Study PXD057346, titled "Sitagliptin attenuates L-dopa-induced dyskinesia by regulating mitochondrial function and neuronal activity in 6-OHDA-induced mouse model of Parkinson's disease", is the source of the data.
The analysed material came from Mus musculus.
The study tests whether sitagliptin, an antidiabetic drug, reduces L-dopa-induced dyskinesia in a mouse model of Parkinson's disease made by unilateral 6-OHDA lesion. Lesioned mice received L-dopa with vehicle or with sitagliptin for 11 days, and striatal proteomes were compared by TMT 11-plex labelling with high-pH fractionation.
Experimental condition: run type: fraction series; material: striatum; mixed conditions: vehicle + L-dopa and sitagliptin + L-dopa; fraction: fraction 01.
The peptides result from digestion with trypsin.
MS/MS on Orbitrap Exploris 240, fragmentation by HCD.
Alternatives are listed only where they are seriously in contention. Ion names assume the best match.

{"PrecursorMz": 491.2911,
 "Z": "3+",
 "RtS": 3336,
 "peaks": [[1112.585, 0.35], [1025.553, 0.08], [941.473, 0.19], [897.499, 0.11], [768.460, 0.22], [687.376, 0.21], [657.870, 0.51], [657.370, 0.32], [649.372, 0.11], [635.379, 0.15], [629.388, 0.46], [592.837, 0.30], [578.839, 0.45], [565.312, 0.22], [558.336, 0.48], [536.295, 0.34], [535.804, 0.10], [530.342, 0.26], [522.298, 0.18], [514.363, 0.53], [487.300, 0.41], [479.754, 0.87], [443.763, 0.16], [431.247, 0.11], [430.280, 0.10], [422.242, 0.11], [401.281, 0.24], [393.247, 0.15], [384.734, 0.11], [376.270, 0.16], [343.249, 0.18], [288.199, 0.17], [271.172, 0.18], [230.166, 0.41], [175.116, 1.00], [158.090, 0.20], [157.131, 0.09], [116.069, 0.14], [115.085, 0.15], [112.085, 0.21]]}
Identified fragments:
ion	m/z
immonium R-NH3	112.09
y1-NH3	158.09
y1	175.12
cleaved tag	230.17
y2-NH3	271.17
y2	288.20
b1	343.25
y6-NH3(2+)	384.73
y6(2+)	393.25
y3	401.28
b6(2+)	422.24
b2	430.28
b7(2+)	479.75
b3	487.30
y4	514.36
a4	530.34
b8(2+)	536.30
b4	558.34
y10(2+)	565.31
b9(2+)	592.84
y5	629.39
b10(2+)	649.37
b5	687.38
y6-NH3	768.46
y7-NH3	897.50
b7-NH3	941.47
y9-NH3	1025.55
y10-NH3	1112.59
ID: (+229.16)-LSGAERDLLLR
Conf.: 99%
Runners-up: none
Mods: a TMT 6/10/11-plex tag on the N-terminus; Elemental formula: C61[13C]4H115N18[15N]O19; Calculated mass: 1470.8721 Da; Precursor mass error: -14.0 ppm; Protein's organism: Mus musculus